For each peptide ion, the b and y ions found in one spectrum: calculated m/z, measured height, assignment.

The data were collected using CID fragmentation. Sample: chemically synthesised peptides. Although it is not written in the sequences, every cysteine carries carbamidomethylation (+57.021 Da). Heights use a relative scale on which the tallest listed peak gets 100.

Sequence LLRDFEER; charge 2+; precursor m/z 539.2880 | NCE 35
mz:175.119; intensity:16; id:y1
mz:227.175; intensity:3; id:b2
mz:249.655; intensity:1; id:b4(2+)
mz:290.640; intensity:1; id:y4(2+)
mz:304.162; intensity:81; id:y2
mz:323.190; intensity:1; id:b5(2+)
mz:348.153; intensity:1; id:y5(2+)
mz:383.277; intensity:5; id:b3
mz:387.711; intensity:1; id:b6(2+)
mz:426.204; intensity:5; id:y6(2+)
mz:433.204; intensity:1; id:y3
mz:452.232; intensity:1; id:b7(2+)
mz:482.746; intensity:2; id:y7(2+)
mz:498.303; intensity:27; id:b4
mz:580.273; intensity:26; id:y4
mz:645.372; intensity:6; id:b5
mz:695.299; intensity:14; id:y5
mz:774.414; intensity:100; id:b6
mz:851.401; intensity:1; id:y6
mz:903.457; intensity:27; id:b7

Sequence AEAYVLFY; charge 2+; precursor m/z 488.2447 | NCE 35
mz:182.081; intensity:59; id:y1
mz:201.087; intensity:3; id:b2
mz:272.124; intensity:5; id:b3
mz:329.150; intensity:53; id:y2
mz:435.187; intensity:38; id:b4
mz:442.234; intensity:67; id:y3
mz:534.256; intensity:75; id:b5
mz:541.302; intensity:53; id:y4
mz:647.340; intensity:64; id:b6
mz:704.365; intensity:6; id:y5
mz:775.403; intensity:5; id:y6
mz:794.408; intensity:100; id:b7
mz:904.445; intensity:1; id:y7

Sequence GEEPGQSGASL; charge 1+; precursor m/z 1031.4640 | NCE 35
mz:413.167; intensity:1; id:b4
mz:434.225; intensity:1; id:y5
mz:470.188; intensity:1; id:b5
mz:562.283; intensity:2; id:y6
mz:598.247; intensity:7; id:b6
mz:619.305; intensity:1; id:y7
mz:685.279; intensity:7; id:b7
mz:716.357; intensity:100; id:y8
mz:742.300; intensity:5; id:b8
mz:813.337; intensity:23; id:b9
mz:845.400; intensity:10; id:y9
mz:900.369; intensity:22; id:b10

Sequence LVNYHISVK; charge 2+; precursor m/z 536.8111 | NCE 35
mz:213.160; intensity:12; id:b2
mz:246.181; intensity:1; id:y2
mz:292.182; intensity:2; id:y5(2+)
mz:314.166; intensity:1; id:b5(2+)
mz:327.203; intensity:8; id:b3
mz:333.213; intensity:13; id:y3
mz:370.708; intensity:1; id:b6(2+)
mz:373.713; intensity:1; id:y6(2+)
mz:414.224; intensity:1; id:b7(2+)
mz:430.735; intensity:68; id:y7(2+)
mz:446.297; intensity:12; id:y4
mz:480.269; intensity:30; id:y8(2+)
mz:490.266; intensity:3; id:b4
mz:583.356; intensity:21; id:y5
mz:627.325; intensity:9; id:b5
mz:740.409; intensity:14; id:b6
mz:746.420; intensity:21; id:y6
mz:827.441; intensity:4; id:b7
mz:860.462; intensity:100; id:y7
mz:926.509; intensity:7; id:b8
mz:959.531; intensity:4; id:y8

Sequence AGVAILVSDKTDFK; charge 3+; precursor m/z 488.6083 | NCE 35
mz:147.113; intensity:1; id:y1
mz:205.108; intensity:1; id:y3(2+)
mz:228.134; intensity:8; id:b3
mz:294.181; intensity:10; id:y2
mz:299.171; intensity:5; id:b4
mz:319.679; intensity:1; id:y5(2+)
mz:377.193; intensity:1; id:y6(2+)
mz:409.208; intensity:1; id:y3
mz:412.255; intensity:4; id:b5
mz:420.709; intensity:3; id:y7(2+)
mz:470.243; intensity:17; id:y8(2+)
mz:477.785; intensity:1; id:b10(2+)
mz:510.256; intensity:1; id:y4
mz:525.340; intensity:3; id:b6
mz:526.785; intensity:14; id:y9(2+)
mz:528.308; intensity:1; id:b11(2+)
mz:583.327; intensity:34; id:y10(2+)
mz:585.822; intensity:9; id:b12(2+)
mz:618.845; intensity:100; id:y11(2+)
mz:624.408; intensity:3; id:b7
mz:638.351; intensity:1; id:y5
mz:659.356; intensity:1; id:b13(2+)
mz:668.380; intensity:21; id:y12(2+)
mz:696.890; intensity:25; id:y13(2+)
mz:711.440; intensity:1; id:b8
mz:753.378; intensity:1; id:y6
mz:826.467; intensity:1; id:b9
mz:840.410; intensity:1; id:y7
mz:939.478; intensity:1; id:y8
mz:954.562; intensity:1; id:b10
mz:1055.609; intensity:1; id:b11

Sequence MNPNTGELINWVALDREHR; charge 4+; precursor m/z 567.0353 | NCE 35
mz:175.119; intensity:1; id:y1
mz:221.114; intensity:1; id:y3(2+)
mz:238.121; intensity:1; id:y5(3+)
mz:246.091; intensity:13; id:b2
mz:299.164; intensity:4; id:y4(2+)
mz:299.495; intensity:4; id:y7(3+)
mz:312.178; intensity:2; id:y2
mz:332.518; intensity:1; id:y8(3+)
mz:343.143; intensity:1; id:b3
mz:356.678; intensity:2; id:y5(2+)
mz:394.544; intensity:2; id:y9(3+)
mz:413.220; intensity:3; id:y6(2+)
mz:432.558; intensity:8; id:y10(3+)
mz:441.220; intensity:1; id:y3
mz:448.738; intensity:9; id:y7(2+)
mz:457.186; intensity:2; id:b4
mz:470.253; intensity:10; id:y11(3+)
mz:498.273; intensity:24; id:y8(2+)
mz:507.948; intensity:18; id:y12(3+)
mz:550.962; intensity:3; id:y13(3+)
mz:558.234; intensity:18; id:b5
mz:591.312; intensity:35; id:y9(2+)
mz:597.322; intensity:1; id:y4
mz:603.652; intensity:1; id:y15(3+)
mz:615.255; intensity:1; id:b6
mz:641.666; intensity:2; id:y16(3+)
mz:648.334; intensity:100; id:y10(2+)
mz:697.674; intensity:1; id:b18(3+)
mz:704.876; intensity:45; id:y11(2+)
mz:712.031; intensity:8; id:y18(3+)
mz:712.349; intensity:8; id:y5
mz:744.298; intensity:16; id:b7
mz:761.418; intensity:21; id:y12(2+)
mz:825.939; intensity:8; id:y13(2+)
mz:854.450; intensity:2; id:y14(2+)
mz:857.382; intensity:20; id:b8
mz:904.974; intensity:1; id:y15(2+)
mz:970.466; intensity:3; id:b9
mz:977.478; intensity:1; id:b17(2+)
mz:1084.509; intensity:1; id:b10
mz:1270.589; intensity:1; id:b11

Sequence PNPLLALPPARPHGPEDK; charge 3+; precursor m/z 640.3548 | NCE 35
mz:196.095; intensity:1; id:y3(2+)
mz:212.103; intensity:9; id:b2
mz:262.140; intensity:2; id:y2
mz:273.132; intensity:1; id:y5(2+)
mz:309.156; intensity:1; id:b3
mz:390.188; intensity:1; id:y7(2+)
mz:391.182; intensity:3; id:y3
mz:422.240; intensity:4; id:b4
mz:468.238; intensity:1; id:y8(2+)
mz:488.235; intensity:1; id:y4
mz:535.324; intensity:6; id:b5
mz:545.257; intensity:2; id:y5
mz:552.283; intensity:2; id:y10(2+)
mz:570.848; intensity:3; id:b11(2+)
mz:600.810; intensity:17; id:y11(2+)
mz:606.361; intensity:6; id:b6
mz:619.374; intensity:6; id:b12(2+)
mz:657.352; intensity:11; id:y12(2+)
mz:682.315; intensity:1; id:y6
mz:687.904; intensity:1; id:b13(2+)
mz:692.870; intensity:26; id:y13(2+)
mz:716.415; intensity:1; id:b14(2+)
mz:719.445; intensity:7; id:b7
mz:749.412; intensity:15; id:y14(2+)
mz:779.368; intensity:3; id:y7
mz:805.954; intensity:3; id:y15(2+)
mz:854.481; intensity:100; id:y16(2+)
mz:886.976; intensity:2; id:b17(2+)
mz:911.502; intensity:3; id:y17(2+)
mz:913.551; intensity:1; id:b9
mz:935.469; intensity:1; id:y8
mz:984.588; intensity:1; id:b10
mz:1006.506; intensity:1; id:y9
mz:1103.559; intensity:1; id:y10
mz:1140.689; intensity:1; id:b11
mz:1200.612; intensity:1; id:y11
mz:1313.696; intensity:1; id:y12